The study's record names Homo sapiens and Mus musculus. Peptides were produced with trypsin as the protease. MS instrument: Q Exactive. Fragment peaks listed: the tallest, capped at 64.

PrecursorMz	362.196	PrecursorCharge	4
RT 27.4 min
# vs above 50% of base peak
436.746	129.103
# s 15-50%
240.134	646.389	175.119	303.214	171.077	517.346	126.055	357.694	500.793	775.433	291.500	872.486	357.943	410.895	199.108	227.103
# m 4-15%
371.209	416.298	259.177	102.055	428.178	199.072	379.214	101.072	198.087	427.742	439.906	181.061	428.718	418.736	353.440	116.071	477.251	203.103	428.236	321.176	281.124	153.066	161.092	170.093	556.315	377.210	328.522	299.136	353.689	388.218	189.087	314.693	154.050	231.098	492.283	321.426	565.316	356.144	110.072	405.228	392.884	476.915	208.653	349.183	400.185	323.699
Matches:
1. QSTEKPEETLKR, probability 99%
Modifications: none | Calculated mass: 1444.7522 Da | Share of listed intensity explained: 67% | Backbone bonds with an ion: 11 of 11 | Protein match: A-kinase anchor protein 12 (AKAP12, Q02952) | Residues: 234-245 | Taxon: Homo sapiens
Fragment assignments: 436.746 (y7++), 646.389 (y5), 175.119 (y1), 303.214 (y2), 171.077 (int. ST-H2O), 517.346 (y4), 357.694 (parent-H2O++++), 500.793 (y8++), 775.433 (y6), 291.500 (y7+++), 872.486 (y7), 357.943 (parent-NH3++++), 410.895 (y10+++), 199.108 (int. PE-CO), 227.103 (int. PE), 416.298 (y3), 259.177 (y4++), 102.055 (immonium E), 428.178 (b4-H2O), 199.072 (b2-NH3), 379.214 (y6-H2O++), 101.072 (a1), 198.087 (b2-H2O), 427.742 (y7-H2O++), 439.906 (y11+++), 203.103 (int. TE-CO), 428.236 (y7-NH3++), 161.092 (int. ST-CO), 556.315 (y9-H2O++), 377.210 (y9+++), 299.136 (b3-H2O), 388.218 (y6++), 189.087 (int. ST), 314.693 (y5-H2O++), 231.098 (int. TE), 492.283 (y8-NH3++), 565.316 (y9++), 356.144 (int. PEE), 208.653 (y3++), 323.699 (y5++)